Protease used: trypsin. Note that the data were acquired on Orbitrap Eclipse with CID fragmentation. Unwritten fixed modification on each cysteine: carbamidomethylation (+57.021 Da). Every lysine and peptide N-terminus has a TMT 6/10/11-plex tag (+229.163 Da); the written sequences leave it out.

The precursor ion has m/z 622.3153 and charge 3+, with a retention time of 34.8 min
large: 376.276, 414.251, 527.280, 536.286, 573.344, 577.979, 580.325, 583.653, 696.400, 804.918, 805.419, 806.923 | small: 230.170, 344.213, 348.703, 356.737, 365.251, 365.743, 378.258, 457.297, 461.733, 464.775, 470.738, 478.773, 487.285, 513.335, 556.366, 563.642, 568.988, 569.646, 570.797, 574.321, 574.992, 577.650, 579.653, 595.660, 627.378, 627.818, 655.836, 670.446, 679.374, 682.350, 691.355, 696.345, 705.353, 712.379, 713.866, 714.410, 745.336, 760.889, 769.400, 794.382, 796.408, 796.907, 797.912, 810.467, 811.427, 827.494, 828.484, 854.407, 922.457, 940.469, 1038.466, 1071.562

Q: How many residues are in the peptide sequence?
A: 11 amino acid residues.

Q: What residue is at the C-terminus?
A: Lysine (K)

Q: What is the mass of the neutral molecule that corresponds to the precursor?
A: The neutral mass is 1863.924 Da, from (m/z − 1.00728) × 3.

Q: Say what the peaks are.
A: 376.28 is y1 +K | 513.34 is y2 +H | 627.38 is y3 +N | 794.38 is y4 +S[+79.9663] | 344.21 is b1 +N | 457.30 is b2 +I | 556.37 is b3 +V | 356.74 is b4(2+) +R | 827.49 is b5 +D | 414.25 is b5(2+) | 478.77 is b6(2+) +E | 1071.56 is b7 +D | 536.29 is b7(2+) | 745.34 is b10(2+) +S[+79.9663]NH | 696.40 is y4-98 | 348.70 is y4-98(2+) | 811.43 is y5-98 | 940.47 is y6-98 | 470.74 is y6-98(2+) | 655.84 is y9-98(2+) | 712.38 is y10-98(2+) | 810.47 is b5-17 | 527.28 is b7-18(2+) | 570.80 is b8-98(2+) | 627.82 is b9-98(2+) | 696.35 is b10-98(2+) | 230.17 is intact tag

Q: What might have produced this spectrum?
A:
1) NIVRDEDS[+79.9663]NHK [99%]

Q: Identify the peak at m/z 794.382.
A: The ion y4 accounts for m/z 794.382: the last 4 residues (SNHK), charge 1+.

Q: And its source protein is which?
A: Phosphatidylinositol 4-phosphate 5-kinase (PIP5K, Q8I239), residues 649 to 659.